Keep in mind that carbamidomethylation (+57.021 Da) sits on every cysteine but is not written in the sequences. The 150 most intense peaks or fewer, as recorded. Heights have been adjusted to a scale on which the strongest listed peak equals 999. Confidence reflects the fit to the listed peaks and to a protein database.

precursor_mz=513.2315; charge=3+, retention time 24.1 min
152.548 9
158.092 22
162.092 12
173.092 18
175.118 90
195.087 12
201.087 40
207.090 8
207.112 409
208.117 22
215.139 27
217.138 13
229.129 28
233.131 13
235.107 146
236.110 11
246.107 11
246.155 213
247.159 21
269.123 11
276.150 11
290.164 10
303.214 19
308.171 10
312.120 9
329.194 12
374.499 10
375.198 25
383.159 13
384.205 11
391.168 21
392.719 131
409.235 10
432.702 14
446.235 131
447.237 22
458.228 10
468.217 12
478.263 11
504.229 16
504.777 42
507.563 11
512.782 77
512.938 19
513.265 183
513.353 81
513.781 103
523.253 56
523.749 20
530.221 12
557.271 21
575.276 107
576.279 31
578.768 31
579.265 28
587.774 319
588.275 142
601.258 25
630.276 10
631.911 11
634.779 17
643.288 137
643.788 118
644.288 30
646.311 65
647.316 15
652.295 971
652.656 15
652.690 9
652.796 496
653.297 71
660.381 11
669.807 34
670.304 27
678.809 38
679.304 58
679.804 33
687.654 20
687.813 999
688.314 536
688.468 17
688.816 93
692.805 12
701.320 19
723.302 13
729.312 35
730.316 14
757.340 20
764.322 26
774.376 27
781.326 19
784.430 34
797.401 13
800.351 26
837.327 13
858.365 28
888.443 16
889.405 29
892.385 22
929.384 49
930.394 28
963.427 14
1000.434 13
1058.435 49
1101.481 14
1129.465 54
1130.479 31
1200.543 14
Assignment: YAEERDQAEAEAR
Confidence: 99%
Theoretical neutral mass: 1536.6805 Da
Error: -5.1 ppm
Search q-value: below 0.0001
Annotation:
175.12 → y1
246.16 → y2
375.20 → y3
446.24 → y4
575.28 → y5
646.31 → y6
774.38 → y7
889.41 → y8
523.25 → y9++
587.77 → y10++
652.30 → y11++
687.81 → y12++
235.11 → b2
764.32 → b6
892.39 → b7
158.09 → y1-NH3
229.13 → y2-NH3
557.27 → y5-H2O
757.34 → y7-NH3
578.77 → y10-H2O++
643.29 → y11-H2O++
678.81 → y12-H2O++
679.30 → y12-NH3++
207.11 → a2
507.56 → parent-NH3+++
173.09 → internal AE-CO
201.09 → internal AE
530.22 → internal EERD
208.12 → a2 isotope
236.11 → b2 isotope
247.16 → y2 isotope
447.24 → y4 isotope
576.28 → y5 isotope
579.27 → y10-H2O++ isotope
588.28 → y10++ isotope
643.79 → y11-H2O++ isotope
644.29 → y11-H2O++ 2nd isotope
647.32 → y6 isotope
652.80 → y11++ isotope
653.30 → y11++ 2nd isotope
679.80 → y12-NH3++ isotope
688.31 → y12++ isotope
688.82 → y12++ 2nd isotope

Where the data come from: The sample was prepared from Cricetulus griseus. Recorded for this sample: strain: CHO-K1 (monoclonal antibody producing); material: cells; medium: SFM-II; treatment: temperature shift to 31 °C. The digestion used trypsin. The peptide ions were fragmented by HCD; the mass spectrometer was Orbitrap Eclipse.